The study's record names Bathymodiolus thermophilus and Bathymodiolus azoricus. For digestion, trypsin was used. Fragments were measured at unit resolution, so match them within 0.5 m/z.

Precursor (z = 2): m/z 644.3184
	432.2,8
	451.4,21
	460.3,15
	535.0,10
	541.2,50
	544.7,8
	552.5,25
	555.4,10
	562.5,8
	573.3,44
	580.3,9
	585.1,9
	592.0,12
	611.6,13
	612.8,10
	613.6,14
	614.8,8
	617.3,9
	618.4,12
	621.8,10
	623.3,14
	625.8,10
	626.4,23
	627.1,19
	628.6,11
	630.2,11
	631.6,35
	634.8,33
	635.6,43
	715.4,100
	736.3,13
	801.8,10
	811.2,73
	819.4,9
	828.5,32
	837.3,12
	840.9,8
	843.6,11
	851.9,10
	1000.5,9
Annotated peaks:
y3 451.4
y4 552.5
y5 715.4
y6 828.5
b4 460.3
b5 573.3
b6 736.3
b7 837.3
b8 1000.5
b5-H2O 555.4
b7-H2O 819.4
a4 432.2
prec-H2O++ 635.6
Likeliest peptide: GTDWIYTYLR
P(correct): 0.90
Runners-up: n/a
Molecular formula: C61H86N14O17
Monoisotopic mass: 1286.6295 Da
Precursor mass error: -5.7 ppm
Bonds covered: 5 of 9
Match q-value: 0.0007
Precursor neutral mass: 1286.622 Da
Residues whose order the peaks leave open: G1-W4, L9-R10